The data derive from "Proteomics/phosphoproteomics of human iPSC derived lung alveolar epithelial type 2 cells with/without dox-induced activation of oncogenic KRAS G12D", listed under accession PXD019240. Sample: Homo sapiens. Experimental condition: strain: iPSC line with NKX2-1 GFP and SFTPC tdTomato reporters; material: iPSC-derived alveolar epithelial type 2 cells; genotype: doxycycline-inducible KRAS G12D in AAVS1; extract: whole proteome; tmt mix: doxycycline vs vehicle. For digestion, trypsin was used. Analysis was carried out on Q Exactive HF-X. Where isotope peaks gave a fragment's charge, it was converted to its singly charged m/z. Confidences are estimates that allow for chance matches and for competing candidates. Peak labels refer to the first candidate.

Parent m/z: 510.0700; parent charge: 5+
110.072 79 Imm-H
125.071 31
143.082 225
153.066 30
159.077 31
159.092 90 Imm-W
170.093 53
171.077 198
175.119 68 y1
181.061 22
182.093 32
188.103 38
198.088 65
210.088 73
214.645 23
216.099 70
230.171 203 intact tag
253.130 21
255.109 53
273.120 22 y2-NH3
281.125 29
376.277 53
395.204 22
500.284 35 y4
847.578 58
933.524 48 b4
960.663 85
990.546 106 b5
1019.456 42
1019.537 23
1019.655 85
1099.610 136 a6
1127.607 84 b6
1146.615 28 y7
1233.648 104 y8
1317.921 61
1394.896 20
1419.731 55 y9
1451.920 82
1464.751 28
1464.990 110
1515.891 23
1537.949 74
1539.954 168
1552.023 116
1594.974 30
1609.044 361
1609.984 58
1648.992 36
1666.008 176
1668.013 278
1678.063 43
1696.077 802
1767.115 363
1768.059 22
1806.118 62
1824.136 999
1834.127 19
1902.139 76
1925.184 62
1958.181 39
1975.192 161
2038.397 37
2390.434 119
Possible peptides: {"[TMT6plex]-C[Carbamidomethyl]GK[TMT6plex]EGHWSK[TMT6plex]EC[Carbamidomethyl]PIDR": 0.90}
Chemical formula: C101[13C]12H179N28[15N]3O31S2 | Calculated monoisotopic mass: 2545.3138 Da | Precursor error: -0.1 ppm | Bond coverage: 7 of 14 | Order taken from the database: C1-E4, K9-C11, P12-D14